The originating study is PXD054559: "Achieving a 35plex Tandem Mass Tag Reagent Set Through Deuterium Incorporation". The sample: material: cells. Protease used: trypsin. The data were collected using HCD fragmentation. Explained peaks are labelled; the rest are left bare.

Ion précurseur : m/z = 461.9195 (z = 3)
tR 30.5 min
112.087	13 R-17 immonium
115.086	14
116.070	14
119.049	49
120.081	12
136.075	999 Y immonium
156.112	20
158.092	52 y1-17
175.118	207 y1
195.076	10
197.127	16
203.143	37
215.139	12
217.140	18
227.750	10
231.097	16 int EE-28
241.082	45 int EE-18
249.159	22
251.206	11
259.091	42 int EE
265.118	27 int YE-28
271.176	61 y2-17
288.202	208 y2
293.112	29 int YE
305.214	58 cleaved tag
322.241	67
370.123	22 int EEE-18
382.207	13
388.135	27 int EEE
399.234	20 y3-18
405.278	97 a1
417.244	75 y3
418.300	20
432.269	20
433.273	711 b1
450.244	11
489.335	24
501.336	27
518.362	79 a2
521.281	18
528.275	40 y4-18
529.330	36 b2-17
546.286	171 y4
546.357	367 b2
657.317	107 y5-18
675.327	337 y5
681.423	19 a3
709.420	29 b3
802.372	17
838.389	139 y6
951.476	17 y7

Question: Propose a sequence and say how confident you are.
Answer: {"(+304.21)-QLYEEEIR": "secure"}

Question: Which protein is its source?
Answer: Keratin, type II cytoskeletal 8 (KRT8, P05787), residues 226 to 233.

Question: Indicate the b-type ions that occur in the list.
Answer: b1, b2 and b3.

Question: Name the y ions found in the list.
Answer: y1, y2, y3, y4, y5, y6 and y7.